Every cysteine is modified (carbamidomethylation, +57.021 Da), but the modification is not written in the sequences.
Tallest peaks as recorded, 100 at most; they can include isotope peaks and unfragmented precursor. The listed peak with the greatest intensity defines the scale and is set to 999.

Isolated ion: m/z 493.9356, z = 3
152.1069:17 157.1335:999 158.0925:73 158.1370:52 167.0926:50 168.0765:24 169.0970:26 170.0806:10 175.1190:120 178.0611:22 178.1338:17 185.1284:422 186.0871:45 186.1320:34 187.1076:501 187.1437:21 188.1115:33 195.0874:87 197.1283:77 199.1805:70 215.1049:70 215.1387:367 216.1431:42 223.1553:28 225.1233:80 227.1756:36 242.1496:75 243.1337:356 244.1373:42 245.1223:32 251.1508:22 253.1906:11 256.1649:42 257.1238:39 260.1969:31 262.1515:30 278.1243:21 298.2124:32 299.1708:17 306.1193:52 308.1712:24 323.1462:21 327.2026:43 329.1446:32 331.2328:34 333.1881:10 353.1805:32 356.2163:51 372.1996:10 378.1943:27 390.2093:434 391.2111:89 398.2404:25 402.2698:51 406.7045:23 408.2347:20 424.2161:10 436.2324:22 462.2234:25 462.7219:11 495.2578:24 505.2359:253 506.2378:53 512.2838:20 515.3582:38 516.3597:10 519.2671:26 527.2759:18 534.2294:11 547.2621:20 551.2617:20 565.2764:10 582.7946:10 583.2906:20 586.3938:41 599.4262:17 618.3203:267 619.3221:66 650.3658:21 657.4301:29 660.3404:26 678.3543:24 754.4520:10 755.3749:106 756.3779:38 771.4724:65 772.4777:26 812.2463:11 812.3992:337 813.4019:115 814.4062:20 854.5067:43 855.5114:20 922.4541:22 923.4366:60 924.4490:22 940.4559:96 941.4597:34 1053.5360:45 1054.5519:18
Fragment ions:
175.12 y1 +R
262.15 y2 +S
333.19 y3 +A
390.21 y4 +G
505.24 y5 +D
618.32 y6 +L
755.37 y7 +H
378.19 y7^2
812.40 y8 +G
406.70 y8^2
940.46 y9 +Q
1053.54 y10 +L
527.28 y10^2
185.13 b2 +AL
298.21 b3 +L
158.09 y1-NH3
245.12 y2-NH3
372.20 y4-H2O
922.45 y9-H2O
923.44 y9-NH3
462.22 y9-NH3^2
582.79 y11-H2O^2
157.13 a2
167.09 internal GH-CO
186.09 internal QG
195.09 internal GH
199.18 internal LL-CO
215.14 internal LE-CO
223.16 internal HL-CO
225.12 internal LE-H2O
227.18 internal LL
242.15 internal LQ
243.13 internal LE
251.15 internal HL
299.17 internal LQG
308.17 internal GHL
323.15 internal QGH
356.22 internal LLE
436.23 internal LQGH
158.14 a2 isotope
186.13 b2 isotope
216.14 internal LE-CO isotope
244.14 internal LE isotope
391.21 y4 isotope
462.72 y9-NH3^2 isotope
506.24 y5 isotope
619.32 y6 isotope
756.38 y7 isotope
813.40 y8 isotope
814.41 y8 2nd isotope
941.46 y9 isotope
Top candidate: ALLELQGHLDGASR
Estimated confidence: 0.99
Modifications: none; Error: +0.6 ppm; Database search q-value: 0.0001; Measured neutral mass: 1478.785 Da; Order not fixed by the main ion series: A1-L2
Looks chimeric with: DVNAAIAAIK (2+), giving y2 260.20, b3 329.14, y3 331.23, y4 402.27, y5 515.36, y6 586.39, y7 657.43, y8 771.47

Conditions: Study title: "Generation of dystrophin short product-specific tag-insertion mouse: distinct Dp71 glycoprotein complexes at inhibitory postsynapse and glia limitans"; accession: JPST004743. The biological material was derived from Mus musculus. The study built a mouse with a hemagglutinin (HA) tag inserted specifically into the short dystrophin product Dp71, to follow native Dp71 expression in the brain. Anti-HA pull-downs were used to find Dp71 binding partners in synaptic and glial complexes. The one run deposited comes from the tag-insertion (transgenic) mouse. Protease used: trypsin. Fragmentation was carried out by HCD, with Q Exactive as the instrument.